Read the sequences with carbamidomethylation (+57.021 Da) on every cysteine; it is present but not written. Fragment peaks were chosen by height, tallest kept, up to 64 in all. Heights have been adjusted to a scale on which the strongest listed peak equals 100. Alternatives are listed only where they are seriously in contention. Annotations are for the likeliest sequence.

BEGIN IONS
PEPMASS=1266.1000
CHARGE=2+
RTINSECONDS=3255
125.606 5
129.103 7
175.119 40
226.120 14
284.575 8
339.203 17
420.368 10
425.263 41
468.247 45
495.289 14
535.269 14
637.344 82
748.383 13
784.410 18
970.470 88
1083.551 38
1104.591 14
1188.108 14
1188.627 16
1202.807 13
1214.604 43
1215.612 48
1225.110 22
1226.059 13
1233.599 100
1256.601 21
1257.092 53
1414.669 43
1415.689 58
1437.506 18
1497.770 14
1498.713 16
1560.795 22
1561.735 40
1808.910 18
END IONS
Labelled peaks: y(1) 175.119, y(3) 425.263, y(5) 637.344, y(6) 784.410, y(8) 970.470, y(9) 1083.551, y(10) 1214.604, y(12) 1414.669, b(13) 1561.735, b(4)-NH3 468.247, precursor-H2O++ 1257.092, y(10) isotope 1215.612
Sequence: QKDLLEQMMAEMIGEFPDLHR
Conf.: 90%
Formula: C109H175N29O34S3
Theoretical neutral mass: 2530.2018 Da
Precursor error: -6.5 ppm
Explained intensity: 56%
Backbone bonds with an ion: 8 of 20
Protein match: TraB domain-containing protein (TRABD, Q9H4I3)
Location: 233-253
Taxon: Homo sapiens
Residues the ladder does not order: Q1-M9, A10-E11, G14-E15, P17-D18, L19-H20

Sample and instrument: In terms of species, the sample is from Homo sapiens. Proteolytic enzyme: trypsin. Ions fragmented via HCD.